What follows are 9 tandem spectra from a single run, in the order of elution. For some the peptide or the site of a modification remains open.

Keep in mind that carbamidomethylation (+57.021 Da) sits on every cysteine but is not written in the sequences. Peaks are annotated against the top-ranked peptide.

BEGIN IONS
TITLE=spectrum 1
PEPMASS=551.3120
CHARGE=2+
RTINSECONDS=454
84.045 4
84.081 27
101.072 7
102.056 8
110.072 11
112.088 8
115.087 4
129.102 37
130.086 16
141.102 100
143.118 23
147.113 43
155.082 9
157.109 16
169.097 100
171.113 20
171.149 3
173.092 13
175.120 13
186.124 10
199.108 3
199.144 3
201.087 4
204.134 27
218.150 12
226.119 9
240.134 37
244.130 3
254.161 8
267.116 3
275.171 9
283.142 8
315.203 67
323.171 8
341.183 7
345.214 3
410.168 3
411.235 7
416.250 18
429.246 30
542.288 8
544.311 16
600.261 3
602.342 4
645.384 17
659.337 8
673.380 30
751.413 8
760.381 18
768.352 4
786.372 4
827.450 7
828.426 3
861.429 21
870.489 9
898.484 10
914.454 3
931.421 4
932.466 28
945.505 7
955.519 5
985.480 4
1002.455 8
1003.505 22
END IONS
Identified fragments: 84.081 [imm(K-NH3)] | 112.088 [imm(R-NH3)] | 129.102 [y1-H2O] | 130.086 [y1-NH3] | 147.113 [y1] | 186.124 [y2-H2O] | 204.134 [y2] | 226.119 [int. PGA] | 254.161 [b2] | 275.171 [y3] | 283.142 [int. GAPG] | 323.171 [int. PPGA] | 429.246 [y5] | 602.342 [b6] | 645.384 [a7] | 673.380 [b7] | 751.413 [y9] | 827.450 [b9] | 870.489 [a10] | 898.484 [b10] | 945.505 [y11] | 955.519 [b11]
ID: RPPPPGAPGAGK (very high)
Intensity explained: 34%
Order not fixed by the main ion series: P4-G6, P8-G9

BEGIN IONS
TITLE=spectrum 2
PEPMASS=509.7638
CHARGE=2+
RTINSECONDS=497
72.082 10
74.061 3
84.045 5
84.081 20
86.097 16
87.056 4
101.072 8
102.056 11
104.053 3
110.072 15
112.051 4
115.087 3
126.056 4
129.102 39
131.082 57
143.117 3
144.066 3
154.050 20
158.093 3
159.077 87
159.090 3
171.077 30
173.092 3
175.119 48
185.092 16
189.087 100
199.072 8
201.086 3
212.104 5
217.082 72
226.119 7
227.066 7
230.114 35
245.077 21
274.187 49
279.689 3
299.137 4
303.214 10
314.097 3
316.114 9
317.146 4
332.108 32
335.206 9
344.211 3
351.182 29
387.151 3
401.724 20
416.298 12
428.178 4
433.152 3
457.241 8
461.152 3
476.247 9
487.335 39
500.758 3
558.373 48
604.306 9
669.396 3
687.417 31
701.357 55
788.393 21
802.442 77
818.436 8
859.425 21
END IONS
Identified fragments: 84.045 [imm(E-H2O)] | 84.081 [imm(K-NH3)] | 86.097 [imm(L/I)] | 102.056 [imm(E)] | 158.093 [y1-NH3] | 173.092 [int. EA-CO] | 175.119 [y1] | 189.087 [a2] | 199.072 [b2-H2O] | 201.086 [int. EA] | 217.082 [b2] | 227.066 [int. ED-H2O] | 245.077 [int. ED] | 279.689 [y5(2+)] | 303.214 [y2] | 314.097 [b3-H2O] | 316.114 [int. DEA] | 332.108 [b3] | 335.206 [y6-H2O(2+)] | 344.211 [y6(2+)] | 387.151 [int. DEAA] | 401.724 [y7(2+)] | 416.298 [y3] | 457.241 [y8-H2O(2+)] | 461.152 [b4] | 487.335 [y4] | 500.758 [p-H2O(2+)] | 558.373 [y5] | 687.417 [y6] | 802.442 [y7]
ID: SEDEAALKR (very high)
Intensity explained: 52%
Order not fixed by the main ion series: S1-E2

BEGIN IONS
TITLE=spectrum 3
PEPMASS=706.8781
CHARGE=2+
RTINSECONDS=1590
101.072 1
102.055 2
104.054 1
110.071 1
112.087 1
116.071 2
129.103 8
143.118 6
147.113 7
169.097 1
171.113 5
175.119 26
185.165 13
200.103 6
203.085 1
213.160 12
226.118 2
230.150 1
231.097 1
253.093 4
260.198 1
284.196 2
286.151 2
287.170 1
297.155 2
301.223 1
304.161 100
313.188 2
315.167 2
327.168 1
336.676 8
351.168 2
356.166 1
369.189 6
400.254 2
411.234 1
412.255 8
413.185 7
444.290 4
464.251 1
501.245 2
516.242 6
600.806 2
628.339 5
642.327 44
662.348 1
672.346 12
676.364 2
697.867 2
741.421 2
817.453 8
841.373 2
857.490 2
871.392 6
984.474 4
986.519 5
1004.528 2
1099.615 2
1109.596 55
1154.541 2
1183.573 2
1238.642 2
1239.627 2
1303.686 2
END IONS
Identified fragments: 101.072 [imm(Q)] | 102.055 [imm(E)] | 112.087 [imm(R-NH3)] | 143.118 [int. VA-CO] | 171.113 [int. VA] | 175.119 [y1] | 185.165 [a2] | 200.103 [int. AQ] | 213.160 [b2] | 284.196 [b3] | 286.151 [y2-H2O] | 304.161 [y2] | 313.188 [int. AQI] | 369.189 [int. DRP] | 412.255 [b4] | 516.242 [y4] | 600.806 [y10(2+)] | 672.346 [y5] | 697.867 [p-H2O(2+)] | 741.421 [b7] | 871.392 [y7-NH3] | 984.474 [y8-NH3] | 1109.596 [b10] | 1183.573 [y10-NH3] | 1238.642 [b11]
ID: LVAQITDRPDER (low) / LVAQLTDRPDER (low)
The I/L forms fit the peaks equally well.

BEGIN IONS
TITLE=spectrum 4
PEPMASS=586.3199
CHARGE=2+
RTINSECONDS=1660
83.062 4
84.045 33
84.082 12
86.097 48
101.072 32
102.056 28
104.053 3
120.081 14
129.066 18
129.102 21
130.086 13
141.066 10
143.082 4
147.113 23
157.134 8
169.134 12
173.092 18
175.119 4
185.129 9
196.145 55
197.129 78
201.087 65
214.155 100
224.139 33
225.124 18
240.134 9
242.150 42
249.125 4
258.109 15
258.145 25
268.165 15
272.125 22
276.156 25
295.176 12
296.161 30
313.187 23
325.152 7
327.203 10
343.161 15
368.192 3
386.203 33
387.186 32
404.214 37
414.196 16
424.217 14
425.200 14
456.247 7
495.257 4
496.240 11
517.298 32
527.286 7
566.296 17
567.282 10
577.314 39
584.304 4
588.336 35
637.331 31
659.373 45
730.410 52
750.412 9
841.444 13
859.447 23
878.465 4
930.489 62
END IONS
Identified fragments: 84.045 [imm(E-H2O)] | 84.082 [imm(K-NH3)] | 86.097 [imm(L/I)] | 101.072 [a1] | 102.056 [imm(E)] | 129.102 [y1-H2O] | 130.086 [y1-NH3] | 143.082 [int. AA] | 147.113 [y1] | 157.134 [int. LA-CO] | 173.092 [int. AE-CO] | 185.129 [int. LA] | 201.087 [int. AE] | 214.155 [a2] | 224.139 [b2-H2O] | 225.124 [b2-NH3] | 242.150 [b2] | 258.109 [int. QE] | 258.145 [y2-H2O] | 272.125 [int. AEA] | 276.156 [y2] | 295.176 [b3-H2O] | 296.161 [b3-NH3] | 313.187 [b3] | 327.203 [int. AAAI] | 343.161 [int. AEAA] | 386.203 [y3-H2O] | 387.186 [y3-NH3] | 404.214 [y3] | 424.217 [b4-H2O] | 425.200 [b4-NH3] | 495.257 [b5-H2O] | 496.240 [b5-NH3] | 517.298 [y4] | 566.296 [b6-H2O] | 567.282 [b6-NH3] | 577.314 [p-H2O(2+)] | 584.304 [b6] | 588.336 [y5] | 637.331 [b7-H2O] | 659.373 [y6] | 730.410 [y7] | 750.412 [b8-H2O] | 841.444 [y8-H2O] | 859.447 [y8] | 878.465 [b9-H2O] | 930.489 [y9]
ID: QLAEAAAIQEK (very high)
Intensity explained: 82%
Order not fixed by the main ion series: Q1-L2

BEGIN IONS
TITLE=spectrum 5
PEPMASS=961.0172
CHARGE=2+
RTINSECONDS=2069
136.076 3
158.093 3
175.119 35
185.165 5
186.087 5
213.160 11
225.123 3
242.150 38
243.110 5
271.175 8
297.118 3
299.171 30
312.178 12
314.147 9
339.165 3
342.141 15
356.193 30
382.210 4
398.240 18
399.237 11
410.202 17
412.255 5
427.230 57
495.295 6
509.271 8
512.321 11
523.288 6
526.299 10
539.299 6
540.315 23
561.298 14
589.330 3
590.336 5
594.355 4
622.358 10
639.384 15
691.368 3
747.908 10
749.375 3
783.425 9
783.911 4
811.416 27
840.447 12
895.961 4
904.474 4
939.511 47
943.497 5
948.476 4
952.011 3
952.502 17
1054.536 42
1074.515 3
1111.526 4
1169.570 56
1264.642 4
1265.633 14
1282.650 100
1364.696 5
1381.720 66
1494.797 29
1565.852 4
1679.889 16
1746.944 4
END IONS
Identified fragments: 158.093 [y1-NH3] | 175.119 [y1] | 185.165 [int. LV-CO] | 186.087 [int. NA] | 213.160 [int. LV] | 225.123 [b2-NH3] | 242.150 [b2] | 243.110 [int. QN] | 299.171 [int. NAL] | 312.178 [y2] | 314.147 [int. QNA] | 339.165 [b3-NH3] | 356.193 [b3] | 398.240 [int. NALV] | 399.237 [a4] | 410.202 [b4-NH3] | 427.230 [b4] | 512.321 [a5] | 523.288 [b5-NH3] | 540.315 [b5] | 622.358 [b6-NH3] | 639.384 [b6] | 691.368 [y12(2+)] | 747.908 [y13(2+)] | 783.425 [y14(2+)] | 811.416 [y7] | 840.447 [y15(2+)] | 895.961 [y16-NH3(2+)] | 904.474 [y16(2+)] | 939.511 [y8] | 952.011 [p-H2O(2+)] | 952.502 [p-NH3(2+)] | 1054.536 [y9] | 1169.570 [y10] | 1264.642 [b12-NH3] | 1265.633 [y11-NH3] | 1282.650 [y11] | 1381.720 [y12] | 1494.797 [y13] | 1565.852 [y14] | 1679.889 [y15]
ID: LQNALVIDDKGNTNLHR (very high)
Intensity explained: 87%
Order not fixed by the main ion series: G11-L15

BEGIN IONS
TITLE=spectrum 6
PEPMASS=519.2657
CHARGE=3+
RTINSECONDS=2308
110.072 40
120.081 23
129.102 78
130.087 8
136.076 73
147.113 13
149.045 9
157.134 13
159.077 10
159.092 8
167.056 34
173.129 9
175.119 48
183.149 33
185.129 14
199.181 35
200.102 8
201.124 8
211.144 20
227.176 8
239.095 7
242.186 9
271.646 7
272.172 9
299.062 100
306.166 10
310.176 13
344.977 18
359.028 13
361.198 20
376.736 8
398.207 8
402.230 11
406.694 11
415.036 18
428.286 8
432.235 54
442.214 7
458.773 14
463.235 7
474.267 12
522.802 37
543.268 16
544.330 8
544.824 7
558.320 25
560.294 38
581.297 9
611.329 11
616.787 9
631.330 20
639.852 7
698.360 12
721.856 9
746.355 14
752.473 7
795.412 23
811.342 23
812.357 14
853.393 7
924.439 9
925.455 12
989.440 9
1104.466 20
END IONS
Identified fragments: 159.092 [imm(W)] | 175.119 [y1] | 183.149 [a2] | 211.144 [b2] | 361.198 [y2] | 432.235 [y3] | 463.235 [b9(2+)] | 543.268 [y4-NH3] | 560.294 [y4] | 616.787 [y11(2+)] | 631.330 [y5] | 721.856 [y13(2+)] | 746.355 [y6] | 925.455 [b9] | 989.440 [y9] | 1104.466 [y10]
ID: LPLKDGGEDAQAWR (very high)
Intensity explained: 28%
Order not fixed by the main ion series: G6-E8

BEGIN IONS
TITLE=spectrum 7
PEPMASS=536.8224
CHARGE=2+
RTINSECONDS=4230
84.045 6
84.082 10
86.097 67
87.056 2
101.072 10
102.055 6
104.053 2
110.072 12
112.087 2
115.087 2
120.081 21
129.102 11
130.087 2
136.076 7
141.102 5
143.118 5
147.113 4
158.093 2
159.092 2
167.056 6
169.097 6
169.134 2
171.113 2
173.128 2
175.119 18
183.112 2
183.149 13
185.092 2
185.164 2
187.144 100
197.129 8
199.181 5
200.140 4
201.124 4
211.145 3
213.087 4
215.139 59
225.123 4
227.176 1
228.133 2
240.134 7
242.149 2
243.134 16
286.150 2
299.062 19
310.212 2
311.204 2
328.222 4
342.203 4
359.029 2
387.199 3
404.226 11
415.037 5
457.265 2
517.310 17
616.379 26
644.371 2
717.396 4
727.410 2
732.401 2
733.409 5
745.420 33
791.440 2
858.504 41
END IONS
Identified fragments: 84.045 [imm(E-H2O)] | 86.097 [imm(L/I)] | 101.072 [imm(Q)] | 102.055 [imm(E)] | 112.087 [imm(R-NH3)] | 158.093 [y1-NH3] | 175.119 [y1] | 187.144 [a2] | 197.129 [b2-H2O] | 199.181 [int. LL-CO] | 215.139 [b2] | 225.123 [int. LE-H2O] | 227.176 [int. LL] | 243.134 [int. LE] | 286.150 [y2-NH3] | 310.212 [b3-H2O] | 328.222 [b3] | 342.203 [int. LEV] | 387.199 [y3-NH3] | 404.226 [y3] | 457.265 [b4] | 517.310 [y4] | 616.379 [y5] | 727.410 [y6-H2O] | 745.420 [y6] | 858.504 [y7]
ID: TLLEVLTQR (very high)
Intensity explained: 71%
Order not fixed by the main ion series: T1-L2, T7-Q8

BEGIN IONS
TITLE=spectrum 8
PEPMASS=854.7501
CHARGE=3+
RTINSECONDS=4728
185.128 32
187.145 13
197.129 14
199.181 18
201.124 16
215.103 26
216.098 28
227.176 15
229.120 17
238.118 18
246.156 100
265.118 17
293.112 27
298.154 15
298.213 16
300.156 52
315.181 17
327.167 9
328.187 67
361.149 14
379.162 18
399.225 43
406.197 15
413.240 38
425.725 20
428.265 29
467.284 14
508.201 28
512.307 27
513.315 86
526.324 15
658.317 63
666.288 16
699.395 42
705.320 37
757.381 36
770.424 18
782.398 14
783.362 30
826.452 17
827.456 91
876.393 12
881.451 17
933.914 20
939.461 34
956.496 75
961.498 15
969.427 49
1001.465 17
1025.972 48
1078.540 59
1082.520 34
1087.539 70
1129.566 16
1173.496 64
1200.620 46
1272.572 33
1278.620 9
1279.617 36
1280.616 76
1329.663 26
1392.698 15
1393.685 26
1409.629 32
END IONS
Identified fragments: 215.103 [b2] | 246.156 [y2] | 298.213 [int. LAL] | 300.156 [int. DLA] | 328.187 [b3] | 399.225 [b4] | 413.240 [int. DLAL] | 512.307 [b5] | 658.317 [y6] | 705.320 [y13(2+)] | 757.381 [y7] | 783.362 [y15(2+)] | 876.393 [y17(2+)] | 933.914 [y18(2+)] | 969.427 [y19(2+)] | 1001.465 [y9] | 1025.972 [y20(2+)] | 1082.520 [y21(2+)] | 1173.496 [y11] | 1272.572 [y12] | 1409.629 [y13]
ID: VDLALLADADGVHVGDEDVPAEDAR (very high)
Intensity explained: 41%
Order not fixed by the main ion series: V1-D2, A9-D10, G11-V12, G15-D16, E17-D18, P20-D23, A24-R25
Further peaks fit a co-eluting peptide: NTYELMEGAWPAVAR (2+, m/z 854.41): 216.098 [b2] | 379.162 [b3] | 508.201 [b4] | 513.315 [y5] | 699.395 [y6] | 827.456 [y8] | 956.496 [y9] | 1087.539 [y10] | 1200.620 [y11] | 1329.663 [y12]

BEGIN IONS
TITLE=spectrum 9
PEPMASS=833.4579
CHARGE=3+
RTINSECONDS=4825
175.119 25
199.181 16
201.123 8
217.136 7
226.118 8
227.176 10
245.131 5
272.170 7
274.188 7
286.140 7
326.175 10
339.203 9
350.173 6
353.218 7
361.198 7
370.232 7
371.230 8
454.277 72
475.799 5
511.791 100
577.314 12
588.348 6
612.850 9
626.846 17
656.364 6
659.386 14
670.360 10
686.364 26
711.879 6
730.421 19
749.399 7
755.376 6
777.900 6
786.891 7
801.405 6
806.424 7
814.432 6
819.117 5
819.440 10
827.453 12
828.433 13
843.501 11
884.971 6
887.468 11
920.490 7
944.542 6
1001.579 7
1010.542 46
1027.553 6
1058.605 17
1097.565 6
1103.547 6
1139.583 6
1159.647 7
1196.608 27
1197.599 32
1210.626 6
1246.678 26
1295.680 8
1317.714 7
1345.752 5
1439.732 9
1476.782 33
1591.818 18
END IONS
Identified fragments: 175.119 [y1] | 199.181 [int. IL-CO] | 227.176 [int. IL] | 370.232 [b3] | 454.277 [b8(2+)] | 511.791 [b9(2+)] | 577.314 [b10(2+)] | 588.348 [y6] | 626.846 [b11(2+)] | 659.386 [y7] | 670.360 [b12(2+)] | 711.879 [b13-H2O(2+)] | 730.421 [y8] | 749.399 [b14(2+)] | 777.900 [b15(2+)] | 819.440 [b16-H2O(2+)] | 827.453 [p-H2O(3+)] | 828.433 [b16(2+)] | 843.501 [y9] | 884.971 [b17(2+)] | 920.490 [b18(2+)] | 944.542 [y10] | 1001.579 [y11] | 1058.605 [y12] | 1097.565 [b23-NH3(2+)] | 1159.647 [y13] | 1246.678 [y14] | 1345.752 [y15] | 1476.782 [y16] | 1591.818 [y17]
ID: GRRPILVDDMVSTGGTLAAAAGTLR (very high)
Intensity explained: 60%
Order not fixed by the main ion series: G1-R3, P4-D8, A20-L24

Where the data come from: Taxonomy: Myxococcus xanthus DK 1622. Conditions of this sample: strain: DK1622 derivative. The digestion used trypsin. MS used: Q Exactive.